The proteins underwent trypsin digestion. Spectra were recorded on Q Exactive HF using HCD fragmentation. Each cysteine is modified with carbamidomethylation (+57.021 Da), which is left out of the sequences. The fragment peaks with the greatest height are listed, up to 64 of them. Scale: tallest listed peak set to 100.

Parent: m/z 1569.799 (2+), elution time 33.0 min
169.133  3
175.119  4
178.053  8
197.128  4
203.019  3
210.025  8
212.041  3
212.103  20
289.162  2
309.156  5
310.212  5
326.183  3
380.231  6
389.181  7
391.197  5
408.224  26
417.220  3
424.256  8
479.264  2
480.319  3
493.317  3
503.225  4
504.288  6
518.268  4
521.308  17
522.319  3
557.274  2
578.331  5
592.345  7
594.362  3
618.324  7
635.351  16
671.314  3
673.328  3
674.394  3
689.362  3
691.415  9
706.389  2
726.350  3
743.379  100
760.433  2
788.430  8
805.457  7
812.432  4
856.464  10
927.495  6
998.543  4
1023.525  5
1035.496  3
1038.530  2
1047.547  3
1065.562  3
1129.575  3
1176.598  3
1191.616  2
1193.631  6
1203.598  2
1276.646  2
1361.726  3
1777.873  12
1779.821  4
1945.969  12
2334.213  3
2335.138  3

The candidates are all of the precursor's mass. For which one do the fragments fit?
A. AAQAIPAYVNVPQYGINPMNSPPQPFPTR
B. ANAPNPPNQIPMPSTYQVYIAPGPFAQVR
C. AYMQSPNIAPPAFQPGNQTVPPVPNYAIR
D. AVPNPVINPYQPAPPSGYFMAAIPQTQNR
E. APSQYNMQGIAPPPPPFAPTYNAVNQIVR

AVPNPVINPYQPAPPSGYFMAAIPQTQNR, candidate D. Matches (b and y ions) = 1 for A, 1 for B, 1 for C, 19 for D and 1 for E.

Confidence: 0.99
Fragment matches:
743.379,y6+
408.224,int VPNP
212.103,int PN
521.308,int PNPVI
635.351,int PNPVIN
1945.969,y18+
1777.873,y16+
856.464,y7+
691.415,b7+
424.256,int NPVI
788.430,b8-NH3+
805.457,b8+
389.181,int PYQ
927.495,y8+
1193.631,b11+
310.212,int PVI
578.331,b6+
309.156,int PNP
503.225,int NPYQ
175.119,y1+
998.543,y9+
197.128,int VP
518.268,y4+
169.133,int VP-CO
1065.562,b10+
726.350,y6-NH3+
1176.598,b11-NH3+
1047.547,b10-H2O+
1129.575,y10+
417.220,y3+
674.394,b7-NH3+
1361.726,b13+
557.274,int PYQPA
1276.646,y11+
289.162,y2+
479.264,b5+